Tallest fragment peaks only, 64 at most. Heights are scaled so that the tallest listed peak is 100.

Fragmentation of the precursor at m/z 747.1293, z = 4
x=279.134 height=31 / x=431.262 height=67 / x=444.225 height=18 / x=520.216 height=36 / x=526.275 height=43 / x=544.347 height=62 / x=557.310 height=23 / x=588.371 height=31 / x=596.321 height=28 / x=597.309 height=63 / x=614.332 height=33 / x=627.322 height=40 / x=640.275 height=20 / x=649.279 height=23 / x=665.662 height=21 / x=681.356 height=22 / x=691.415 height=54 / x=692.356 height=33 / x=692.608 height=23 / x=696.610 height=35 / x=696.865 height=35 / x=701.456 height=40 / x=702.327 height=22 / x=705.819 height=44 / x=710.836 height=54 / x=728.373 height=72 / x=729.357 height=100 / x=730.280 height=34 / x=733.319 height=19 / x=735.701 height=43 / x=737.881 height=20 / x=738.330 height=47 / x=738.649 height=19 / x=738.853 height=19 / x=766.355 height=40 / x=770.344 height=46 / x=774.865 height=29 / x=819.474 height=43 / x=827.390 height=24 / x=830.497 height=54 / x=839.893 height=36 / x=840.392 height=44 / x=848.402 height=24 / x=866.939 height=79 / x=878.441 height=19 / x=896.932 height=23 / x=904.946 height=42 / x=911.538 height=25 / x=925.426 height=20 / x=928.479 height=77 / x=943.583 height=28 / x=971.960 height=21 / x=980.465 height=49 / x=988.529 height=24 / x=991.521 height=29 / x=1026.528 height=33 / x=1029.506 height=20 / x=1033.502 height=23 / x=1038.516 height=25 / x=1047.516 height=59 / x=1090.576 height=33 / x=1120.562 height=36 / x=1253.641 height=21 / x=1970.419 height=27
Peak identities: 431.262 (y_4), 544.347 (y_5 +L), 866.939 (y_16^2), 928.479 (y_26^3), 696.610 (y_26^4), 1090.576 (b_11), 1253.641 (b_12 +Y), 627.322 (b_12^2), 696.865 (y_26^4 iso1)
Plausible peptides: {"AMPIIIHGDAAYPGQGINFETMNLGNLK": "toss-up, 60%", "anything else": "toss-up, 40%"}

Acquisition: Species sampled: Staphylococcus aureus. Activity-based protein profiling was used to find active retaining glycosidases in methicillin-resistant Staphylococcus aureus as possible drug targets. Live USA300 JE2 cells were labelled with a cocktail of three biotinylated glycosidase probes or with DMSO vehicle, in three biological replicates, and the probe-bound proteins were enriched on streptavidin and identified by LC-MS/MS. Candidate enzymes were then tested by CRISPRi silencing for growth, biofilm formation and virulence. Sample details: strain: USA300 JE2; material: cells; medium: tryptic soy agar with 100 mM MgCl2; time: 24 h growth; extract: streptavidin enrichment of probe-labelled proteins. Peptides were produced with trypsin as the protease. Fragment spectra were generated by CID and measured on LTQ Orbitrap.